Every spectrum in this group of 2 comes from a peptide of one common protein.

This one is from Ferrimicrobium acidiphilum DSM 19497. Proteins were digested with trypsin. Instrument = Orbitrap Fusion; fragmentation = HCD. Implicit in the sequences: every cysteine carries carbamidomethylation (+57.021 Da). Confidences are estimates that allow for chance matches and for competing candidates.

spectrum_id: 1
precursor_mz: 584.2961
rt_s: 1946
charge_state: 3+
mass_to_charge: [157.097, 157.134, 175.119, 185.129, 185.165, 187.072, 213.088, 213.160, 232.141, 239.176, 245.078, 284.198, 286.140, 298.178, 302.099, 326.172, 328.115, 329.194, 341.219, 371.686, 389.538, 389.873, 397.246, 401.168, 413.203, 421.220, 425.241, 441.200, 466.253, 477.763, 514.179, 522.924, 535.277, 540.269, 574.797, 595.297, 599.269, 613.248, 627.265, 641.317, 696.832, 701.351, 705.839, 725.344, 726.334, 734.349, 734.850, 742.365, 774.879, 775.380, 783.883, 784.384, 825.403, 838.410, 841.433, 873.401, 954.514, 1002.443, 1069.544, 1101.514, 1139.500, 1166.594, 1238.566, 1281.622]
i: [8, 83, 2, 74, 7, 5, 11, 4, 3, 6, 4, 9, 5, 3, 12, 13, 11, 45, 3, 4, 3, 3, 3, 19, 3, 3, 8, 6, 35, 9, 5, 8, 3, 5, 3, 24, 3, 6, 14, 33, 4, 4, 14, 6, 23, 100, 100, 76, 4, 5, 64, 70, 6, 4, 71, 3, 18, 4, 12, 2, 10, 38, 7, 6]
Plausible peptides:
- ALVGEDPDIVFEHPGR - 99%
Annotation: 157.097 int. VG, 157.134 a2, 175.119 y1, 185.129 b2, 185.165 int. LV-CO, 187.072 int. GE, 213.088 int. DP, 213.160 int. LV, 232.141 y2, 245.078 int. ED, 284.198 b3, 286.140 int. VGE, 302.099 int. GED, 326.172 int. PDI, 328.115 int. DPD, 329.194 y3, 341.219 b4, 371.686 y6^2, 401.168 int. VGED, 421.220 y7^2, 425.241 int. PDIV, 441.200 int. DPDI, 466.253 y4, 477.763 y8^2, 522.924 y14^3, 535.277 y9^2, 574.797 y10-H2O^2, 595.297 y5, 641.317 y11^2, 696.832 y12-H2O^2, 701.351 int. PDIVFE, 705.839 y12^2, 725.344 y6-NH3, 734.349 y13^2, 734.850 y13^2 13C, 742.365 y6, 774.879 y14-H2O^2, 775.380 y14-H2O^2 13C, 783.883 y14^2, 784.384 y14^2 13C, 841.433 y7, 954.514 y8, 1069.544 y9, 1166.594 y10, 1281.622 y11

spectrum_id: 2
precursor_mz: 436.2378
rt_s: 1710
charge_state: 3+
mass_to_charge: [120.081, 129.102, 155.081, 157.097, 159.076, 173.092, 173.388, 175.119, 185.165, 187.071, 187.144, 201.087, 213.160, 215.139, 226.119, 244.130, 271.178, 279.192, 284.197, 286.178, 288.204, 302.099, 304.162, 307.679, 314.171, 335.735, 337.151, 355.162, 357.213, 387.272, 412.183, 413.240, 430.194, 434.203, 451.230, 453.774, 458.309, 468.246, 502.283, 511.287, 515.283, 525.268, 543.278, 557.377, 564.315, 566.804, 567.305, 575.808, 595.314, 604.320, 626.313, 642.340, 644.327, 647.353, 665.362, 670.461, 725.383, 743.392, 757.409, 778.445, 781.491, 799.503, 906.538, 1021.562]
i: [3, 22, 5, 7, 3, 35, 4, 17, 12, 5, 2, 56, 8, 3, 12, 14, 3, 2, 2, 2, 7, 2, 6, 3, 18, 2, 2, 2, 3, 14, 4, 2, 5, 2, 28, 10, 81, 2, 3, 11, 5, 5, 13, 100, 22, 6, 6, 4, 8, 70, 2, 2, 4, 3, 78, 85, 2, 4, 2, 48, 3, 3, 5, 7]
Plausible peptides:
- VGEDKITLFER - 99%
Annotation: 120.081 immonium F, 129.102 a2, 157.097 b2, 159.076 int. GE-CO, 175.119 y1, 187.071 int. GE, 187.144 int. IT-CO, 215.139 int. IT, 226.119 y3^2, 244.130 int. DK, 302.099 int. GED, 304.162 y2, 357.213 int. DKI, 430.194 int. GEDK, 434.203 y3-NH3, 451.230 y3, 453.774 y7^2, 511.287 y8^2, 564.315 y4, 566.804 b10^2, 567.305 b10^2 13C, 575.808 y9^2, 595.314 y10-H2O^2, 604.320 y10^2, 642.340 b6, 647.353 y5-H2O, 665.362 y5, 725.383 b7-H2O, 743.392 b7, 778.445 y6, 906.538 y7, 1021.562 y8
Further peaks fit a co-eluting peptide: AEIVAVLR, charge 2, m/z 435.77; its peaks: 201.087 b2, 288.204 y2, 314.171 b3, 387.272 y3, 413.240 b4, 458.309 y4, 557.377 y5, 670.461 y6, 799.503 y7

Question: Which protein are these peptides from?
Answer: Crotonyl-CoA reductase (ccr, A0A0D8FTF6).

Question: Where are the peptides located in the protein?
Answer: ALVGEDPDIVFEHPGR (305-320), VGEDKITLFER (435-445).

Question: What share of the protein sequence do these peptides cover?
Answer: 27 of the 454 residues, or 6%.